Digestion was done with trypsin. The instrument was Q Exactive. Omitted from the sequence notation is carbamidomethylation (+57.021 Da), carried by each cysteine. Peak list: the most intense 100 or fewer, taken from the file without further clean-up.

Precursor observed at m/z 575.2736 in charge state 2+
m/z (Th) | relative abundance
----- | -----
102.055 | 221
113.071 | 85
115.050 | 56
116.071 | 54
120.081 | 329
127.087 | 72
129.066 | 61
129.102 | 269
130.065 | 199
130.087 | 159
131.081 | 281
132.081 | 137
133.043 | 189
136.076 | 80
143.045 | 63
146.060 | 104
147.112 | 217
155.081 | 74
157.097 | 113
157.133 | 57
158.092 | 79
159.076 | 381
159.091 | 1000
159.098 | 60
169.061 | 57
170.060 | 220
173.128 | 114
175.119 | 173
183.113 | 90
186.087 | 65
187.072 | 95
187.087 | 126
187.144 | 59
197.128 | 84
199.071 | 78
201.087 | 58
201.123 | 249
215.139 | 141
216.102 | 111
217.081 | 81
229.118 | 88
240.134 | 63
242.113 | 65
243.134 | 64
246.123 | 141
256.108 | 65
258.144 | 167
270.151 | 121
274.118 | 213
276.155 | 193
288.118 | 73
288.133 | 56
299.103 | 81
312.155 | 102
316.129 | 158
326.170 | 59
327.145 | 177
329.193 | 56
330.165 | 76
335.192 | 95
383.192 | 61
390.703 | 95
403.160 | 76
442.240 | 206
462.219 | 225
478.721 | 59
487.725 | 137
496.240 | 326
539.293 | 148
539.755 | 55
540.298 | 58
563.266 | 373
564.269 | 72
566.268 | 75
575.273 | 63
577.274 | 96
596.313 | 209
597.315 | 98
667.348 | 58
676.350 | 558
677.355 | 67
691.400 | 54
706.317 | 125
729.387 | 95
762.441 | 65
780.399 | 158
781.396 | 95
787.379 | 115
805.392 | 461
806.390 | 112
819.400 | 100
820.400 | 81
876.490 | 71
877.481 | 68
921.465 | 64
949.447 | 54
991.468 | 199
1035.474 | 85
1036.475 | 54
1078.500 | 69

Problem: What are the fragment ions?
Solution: 147.112 = y(1) +K, 276.155 = y(2) +E, 462.219 = y(4) +GE, 563.266 = y(5) +T, 676.350 = y(6) +L, 805.392 = y(7) +E, 991.468 = y(8) +W, 496.240 = y(8)^2, 1078.500 = y(9) +S, 539.755 = y(9)^2, 159.076 = b(2) +AS, 129.102 = y(1)-H2O, 130.087 = y(1)-NH3, 258.144 = y(2)-H2O, 330.165 = y(6)-NH3^2, 787.379 = y(7)-H2O, 487.725 = y(8)-NH3^2, 327.145 = b(3)-H2O, 131.081 = a(2), 566.268 = precursor-H2O^2, 575.273 = precursor^2, 169.061 = GE-H2O internal, 187.072 = GE internal, 187.144 = LT-CO internal, 197.128 = LT-H2O internal, 215.139 = LT internal, 243.134 = EL internal, 246.123 = SW-CO internal, 256.108 = SW-H2O internal, 274.118 = SW internal, 288.118 = TGE internal, 288.133 = WE-CO internal, 316.129 = WE internal, 403.160 = SWE internal, 102.055 = Imm-E, 159.091 = Imm-W, 564.269 = y(5) 13C, 677.355 = y(6) 13C, 806.390 = y(7) 13C

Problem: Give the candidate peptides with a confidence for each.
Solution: ASWELTGEEK (0.99)

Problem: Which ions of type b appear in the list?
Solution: b2.

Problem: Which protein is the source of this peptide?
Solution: peptidylprolyl isomerase (FKBP59, Q86M29), residues 242 to 251 (shared; other genes: 1).